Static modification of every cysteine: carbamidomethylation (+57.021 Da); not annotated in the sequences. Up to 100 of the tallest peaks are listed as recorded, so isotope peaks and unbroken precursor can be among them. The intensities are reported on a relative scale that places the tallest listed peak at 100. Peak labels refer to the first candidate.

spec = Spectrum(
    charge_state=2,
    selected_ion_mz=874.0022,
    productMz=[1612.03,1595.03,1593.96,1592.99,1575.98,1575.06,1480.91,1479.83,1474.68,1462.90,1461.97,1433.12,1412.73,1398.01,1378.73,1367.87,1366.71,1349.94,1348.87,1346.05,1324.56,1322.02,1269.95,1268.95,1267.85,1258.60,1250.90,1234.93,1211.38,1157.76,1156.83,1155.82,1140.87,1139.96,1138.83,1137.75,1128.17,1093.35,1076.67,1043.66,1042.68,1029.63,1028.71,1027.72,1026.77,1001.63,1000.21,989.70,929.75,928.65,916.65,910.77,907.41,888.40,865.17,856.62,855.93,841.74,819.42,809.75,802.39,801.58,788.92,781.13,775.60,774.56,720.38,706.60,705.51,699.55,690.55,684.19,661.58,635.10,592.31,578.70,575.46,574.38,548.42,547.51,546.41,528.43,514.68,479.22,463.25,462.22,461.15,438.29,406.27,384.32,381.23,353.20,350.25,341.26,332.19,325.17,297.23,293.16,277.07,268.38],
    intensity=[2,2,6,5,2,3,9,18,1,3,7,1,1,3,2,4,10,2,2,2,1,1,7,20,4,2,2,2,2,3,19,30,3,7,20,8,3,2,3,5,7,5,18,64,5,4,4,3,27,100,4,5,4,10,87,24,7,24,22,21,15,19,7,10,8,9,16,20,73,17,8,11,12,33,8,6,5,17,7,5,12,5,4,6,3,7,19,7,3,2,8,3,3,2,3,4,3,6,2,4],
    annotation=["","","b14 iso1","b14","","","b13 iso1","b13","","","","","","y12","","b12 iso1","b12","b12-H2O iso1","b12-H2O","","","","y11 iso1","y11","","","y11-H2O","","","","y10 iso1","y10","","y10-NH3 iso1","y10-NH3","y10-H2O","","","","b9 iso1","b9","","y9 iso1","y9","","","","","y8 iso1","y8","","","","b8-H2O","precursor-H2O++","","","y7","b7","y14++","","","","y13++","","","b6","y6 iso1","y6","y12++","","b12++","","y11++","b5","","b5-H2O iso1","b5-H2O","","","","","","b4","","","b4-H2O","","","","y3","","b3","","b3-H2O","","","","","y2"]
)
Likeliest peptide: EGYELQVSK[+8.0142]PQVIIK[+8.0142] - 99%
Monoisotopic mass: 1745.9898 Da | Cleavages seen: 12 of 14 | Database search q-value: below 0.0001 | From protein: Large ribosomal subunit assembly factor BipA (bipA, A0A0H3KC48) | Protein's organism: Staphylococcus aureus | Residues whose order the peaks leave open: P10-V12

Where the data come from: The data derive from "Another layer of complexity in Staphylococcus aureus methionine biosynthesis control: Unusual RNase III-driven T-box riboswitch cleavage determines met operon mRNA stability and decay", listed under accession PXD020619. Taxon: Staphylococcus aureus subsp. aureus str. Newman. The sample: strain: Newman; material: cells; medium: chemically defined medium without methionine; treatment: methionine addition after methionine deprivation; dose: 10 mM methionine. Peptides were produced with trypsin as the protease. MS2 resolution: low (0.5 m/z tolerance).